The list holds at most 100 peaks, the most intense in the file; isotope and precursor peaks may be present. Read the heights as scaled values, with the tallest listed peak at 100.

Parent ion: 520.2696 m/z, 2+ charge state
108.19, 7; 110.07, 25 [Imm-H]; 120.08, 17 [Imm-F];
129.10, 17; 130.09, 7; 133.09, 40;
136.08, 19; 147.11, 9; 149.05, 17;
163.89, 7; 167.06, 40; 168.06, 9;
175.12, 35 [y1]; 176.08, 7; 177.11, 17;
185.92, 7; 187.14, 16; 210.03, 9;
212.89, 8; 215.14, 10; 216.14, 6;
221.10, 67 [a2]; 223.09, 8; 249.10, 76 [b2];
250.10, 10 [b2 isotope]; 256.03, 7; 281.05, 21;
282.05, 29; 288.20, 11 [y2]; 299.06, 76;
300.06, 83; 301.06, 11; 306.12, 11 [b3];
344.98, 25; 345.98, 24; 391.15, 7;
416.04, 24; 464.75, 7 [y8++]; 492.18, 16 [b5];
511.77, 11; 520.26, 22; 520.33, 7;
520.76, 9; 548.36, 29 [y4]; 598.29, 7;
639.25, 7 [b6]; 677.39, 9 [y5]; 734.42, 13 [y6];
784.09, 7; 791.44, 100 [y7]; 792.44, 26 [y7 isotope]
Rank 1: (-17.03)-QHGGEFILR [high]
Elemental formula: C47H70N14O13
Monoisotopic mass: 1038.5247 Da
Precursor error: -0.0 ppm
Share of listed intensity explained: 42%
Bonds covered: 8 of 8
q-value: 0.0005
Order not fixed by the main ion series: none

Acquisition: The peptides result from digestion with trypsin.